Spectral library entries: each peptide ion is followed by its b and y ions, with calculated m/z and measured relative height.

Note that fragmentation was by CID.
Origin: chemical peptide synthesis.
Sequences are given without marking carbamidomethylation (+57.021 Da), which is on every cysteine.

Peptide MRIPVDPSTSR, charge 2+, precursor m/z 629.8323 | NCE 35
262.151; 1 <y2> | 274.145; 1 <y5++> | 288.149; 4 <b2> | 299.181; 1 <b5++> | 363.199; 1 <y3> | 381.193; 1 <y7++> | 401.233; 9 <b3> | 405.221; 1 <b7++> | 450.231; 1 <y4> | 486.261; 1 <y9++>
498.286; 2 <b4> | 499.260; 2 <b9++> | 542.776; 2 <b10++> | 547.283; 100 <y5> | 564.312; 2 <y10++> | 597.354; 14 <b5> | 662.310; 1 <y6> | 712.381; 92 <b6> | 761.379; 1 <y7> | 809.434; 1 <b7>
858.432; 5 <y8> | 896.466; 1 <b8> | 971.516; 3 <y9> | 997.514; 1 <b9> | 1084.546; 2 <b10> | 1127.617; 1 <y10>

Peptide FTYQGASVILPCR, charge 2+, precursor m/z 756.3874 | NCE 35
249.123; 1 <b2> | 335.150; 1 <y2> | 379.223; 1 <y6++> | 412.187; 1 <b3> | 432.202; 100 <y3> | 458.258; 1 <y8++> | 540.245; 6 <b4> | 545.286; 63 <y4> | 550.798; 2 <y10++> | 597.267; 1 <b5>
632.329; 10 <y11++> | 658.370; 43 <y5> | 668.304; 6 <b6> | 682.853; 1 <y12++> | 757.439; 1 <y6> | 844.471; 26 <y7> | 854.404; 11 <b8> | 915.508; 9 <y8> | 967.488; 24 <b9> | 972.530; 27 <y9>
1080.572; 44 <b10> | 1100.588; 7 <y10> | 1177.625; 1 <b11> | 1263.651; 2 <y11> | 1337.656; 1 <b12> | 1364.699; 1 <y12>

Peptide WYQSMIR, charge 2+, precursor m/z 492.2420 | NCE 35
175.119; 5 <y1> | 288.203; 9 <y2> | 317.671; 1 <y5++> | 350.150; 35 <b2> | 399.202; 1 <y6++> | 419.243; 6 <y3> | 478.208; 15 <b3> | 506.276; 38 <y4> | 565.241; 2 <b4> | 634.334; 100 <y5>
696.281; 2 <b5> | 797.397; 13 <y6> | 809.365; 3 <b6>

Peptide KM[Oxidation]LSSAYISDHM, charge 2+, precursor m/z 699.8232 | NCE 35
276.138; 13 <b2> | 287.117; 26 <y2> | 383.165; 1 <y6++> | 389.222; 9 <b3> | 399.197; 2 <b7++> | 402.144; 11 <y3> | 462.200; 2 <y8++> | 476.254; 5 <b4> | 489.176; 43 <y4> | 499.255; 2 <b9++>
556.768; 2 <b10++> | 563.286; 6 <b5> | 602.260; 41 <y5> | 625.298; 100 <b11++> | 634.323; 63 <b6> | 635.776; 34 <y11++> | 765.324; 36 <y6> | 797.386; 16 <b7> | 836.361; 15 <y7> | 910.470; 31 <b8>
923.393; 28 <y8> | 997.502; 11 <b9> | 1010.425; 44 <y9> | 1112.529; 39 <b10> | 1123.509; 44 <y10> | 1249.588; 2 <b11> | 1270.544; 62 <y11>

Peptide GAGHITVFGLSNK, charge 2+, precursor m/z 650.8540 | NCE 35
186.087; 1 <b3> | 261.156; 3 <y2> | 269.143; 1 <b6++> | 323.146; 17 <b4> | 333.184; 1 <y6++> | 348.188; 11 <y3> | 392.211; 1 <b8++> | 420.722; 1 <b9++> | 433.243; 1 <y8++> | 436.230; 40 <b5>
461.272; 3 <y4> | 477.264; 1 <b10++> | 489.785; 1 <y9++> | 518.293; 17 <y5> | 537.278; 10 <b6> | 558.314; 23 <y10++> | 577.801; 3 <b12++> | 586.825; 23 <y11++> | 622.343; 3 <y12++> | 636.346; 16 <b7>
665.362; 30 <y6> | 764.430; 19 <y7> | 783.415; 13 <b8> | 840.436; 5 <b9> | 865.478; 100 <y8> | 953.520; 18 <b10> | 978.562; 47 <y9> | 1040.552; 6 <b11> | 1115.621; 1 <y10> | 1154.595; 3 <b12>
1172.642; 3 <y11>

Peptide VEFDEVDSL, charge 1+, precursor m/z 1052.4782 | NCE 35
334.161; 2 <y3> | 376.187; 7 <b3> | 433.229; 2 <y4> | 491.214; 27 <b4> | 562.272; 4 <y5> | 620.256; 52 <b5> | 677.299; 6 <y6> | 719.325; 100 <b6> | 824.367; 31 <y7> | 834.352; 93 <b7>
921.384; 94 <b8> | 953.410; 2 <y8>

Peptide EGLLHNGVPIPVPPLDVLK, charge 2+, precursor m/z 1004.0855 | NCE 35
300.155; 1 <b3> | 359.265; 2 <y3> | 413.239; 1 <b4> | 459.246; 1 <b9++> | 474.292; 1 <y4> | 550.298; 5 <b5> | 564.314; 1 <b11++> | 587.376; 1 <y5> | 594.374; 1 <y11++> | 643.908; 1 <y12++>
662.375; 1 <b13++> | 664.341; 4 <b6> | 672.419; 1 <y13++> | 684.429; 2 <y6> | 721.363; 3 <b7> | 729.440; 1 <y14++> | 767.443; 1 <b15++> | 781.482; 67 <y7> | 797.969; 14 <y15++> | 820.431; 59 <b8>
824.956; 1 <b16++> | 854.511; 3 <y16++> | 874.491; 2 <b17++> | 880.550; 1 <y8> | 911.053; 1 <y17++> | 917.484; 2 <b9> | 931.033; 5 <b18++> | 939.564; 6 <y18++> | 977.603; 38 <y9> | 1030.568; 17 <b10>
1090.687; 1 <y10> | 1127.621; 1 <b11> | 1187.740; 100 <y11> | 1226.689; 40 <b12> | 1286.808; 4 <y12> | 1323.742; 2 <b13> | 1343.830; 12 <y13> | 1420.795; 1 <b14> | 1457.873; 13 <y14> | 1533.879; 1 <b15>
1594.932; 2 <y15> | 1648.906; 4 <b16> | 1708.016; 1 <y16> | 1747.974; 1 <b17> | 1861.058; 1 <b18>